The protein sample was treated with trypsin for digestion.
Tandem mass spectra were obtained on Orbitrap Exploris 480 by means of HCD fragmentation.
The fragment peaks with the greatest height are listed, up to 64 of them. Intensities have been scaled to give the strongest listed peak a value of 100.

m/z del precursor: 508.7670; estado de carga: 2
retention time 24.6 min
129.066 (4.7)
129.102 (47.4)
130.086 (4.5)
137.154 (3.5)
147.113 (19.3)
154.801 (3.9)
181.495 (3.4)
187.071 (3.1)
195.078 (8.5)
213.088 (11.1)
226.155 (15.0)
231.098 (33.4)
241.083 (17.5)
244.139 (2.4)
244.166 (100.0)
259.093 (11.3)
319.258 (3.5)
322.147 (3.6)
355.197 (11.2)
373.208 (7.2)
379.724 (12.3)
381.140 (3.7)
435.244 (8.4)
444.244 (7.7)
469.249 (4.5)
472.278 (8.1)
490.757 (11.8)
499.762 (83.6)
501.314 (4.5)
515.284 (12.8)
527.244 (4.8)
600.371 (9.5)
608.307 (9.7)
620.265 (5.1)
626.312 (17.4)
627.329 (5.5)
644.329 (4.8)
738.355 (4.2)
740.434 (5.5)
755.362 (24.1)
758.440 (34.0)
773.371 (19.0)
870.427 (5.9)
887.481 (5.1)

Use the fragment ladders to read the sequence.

The 2+ precursor ion, m/z 508.7670, has neutral mass 1015.519 Da.

y ions read from the C-terminal end; the starting point is water plus a proton (19.018):
y1 147.113: +128.095 = K
y2 244.166: +97.053 = P
y3 373.208: +129.042 = E
y4 472.278: +99.070 = V
y5 600.371: +128.093 = K
y7 758.440: +158.069 = maybe A + S, or G + T; order not shown
y8 887.481: +129.041 = E
End of the y ladder to MH+: 129.05 = E

Starting from a proton (1.007), the b series reads from the N-terminus:
b2 259.093: +258.086 = possibly E + E
b ion 644.329: +385.236 = a gap (residues unknown)
b ion 773.371: +129.042 = E
b ion 870.427: +97.056 = P
Gap between the last b ion and the whole peptide (MH+, less water): 128.09 = K

That gives EE<158.069>KVEPK; these steps do not settle the rest.

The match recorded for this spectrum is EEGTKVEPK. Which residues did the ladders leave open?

GT accounts for the 158.069 gap (calc. 158.069).
Peptide mass: 1015.519 Da (calculated).

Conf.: 0.99
Fragment assignments: 147.113 (y1), 244.166 (y2), 373.208 (y3), 472.278 (y4), 600.371 (y5), 758.440 (y7), 379.724 (y7 2+), 887.481 (y8), 444.244 (y8 2+), 259.093 (b2), 644.329 (b6), 773.371 (b7), 870.427 (b8), 129.102 (y1-H2O), 130.086 (y1-NH3), 226.155 (y2-H2O), 355.197 (y3-H2O), 740.434 (y7-H2O), 435.244 (y8-H2O 2+), 241.083 (b2-H2O), 527.244 (b5-H2O), 626.312 (b6-H2O), 755.362 (b7-H2O), 231.098 (a2), 499.762 (prec-H2O 2+), 187.071 (int(EG))